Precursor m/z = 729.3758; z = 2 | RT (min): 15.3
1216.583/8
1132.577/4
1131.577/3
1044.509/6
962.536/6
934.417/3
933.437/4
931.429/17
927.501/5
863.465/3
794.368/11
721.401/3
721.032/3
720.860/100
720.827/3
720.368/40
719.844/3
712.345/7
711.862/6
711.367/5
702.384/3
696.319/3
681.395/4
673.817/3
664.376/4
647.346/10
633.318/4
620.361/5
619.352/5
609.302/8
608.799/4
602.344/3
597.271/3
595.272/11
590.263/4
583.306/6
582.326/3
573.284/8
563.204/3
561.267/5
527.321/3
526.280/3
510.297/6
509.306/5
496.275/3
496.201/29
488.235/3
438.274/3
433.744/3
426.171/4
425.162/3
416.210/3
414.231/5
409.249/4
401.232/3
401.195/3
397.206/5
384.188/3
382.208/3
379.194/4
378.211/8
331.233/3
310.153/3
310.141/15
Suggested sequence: QIATLHAQVADM[+31.9898]K
How sure: 0.90
Elemental formula: C61H104N18O21S
Calculated monoisotopic mass: 1456.7344 Da
Bonds covered: 9 of 12
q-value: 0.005
From protein: Myosin-9 (MYH9, P35579)
Neutral mass: 1456.737 Da
Order not shown by the fragments: Q1-I2, A7-Q8, M12-K13
What each peak is: y2 (310.141), y3 (425.162), y4 (496.201), y5 (595.272), y7 (794.368), y8 (931.429), y9 (1044.509), y10^2 (573.284), y11 (1216.583), y11^2 (608.799), b4 (414.231), b5 (527.321), b6 (664.376), b8 (863.465), b9 (962.536), b4-NH3 (397.206), b5-H2O (509.306), b5-NH3 (510.297), b6-NH3 (647.346), b11-NH3 (1131.577), precursor-H2O^2 (720.368), precursor-NH3^2 (720.860)

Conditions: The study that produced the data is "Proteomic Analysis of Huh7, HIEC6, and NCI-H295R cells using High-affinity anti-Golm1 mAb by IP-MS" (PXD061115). The sample was taken from Homo sapiens. Sample details: strain: NCI-H295R; treatment: control IgG pull-down; extract: immunoprecipitation. Enzymatic digestion was performed using trypsin. Source instrument: Bruker Daltonics timsTOF series.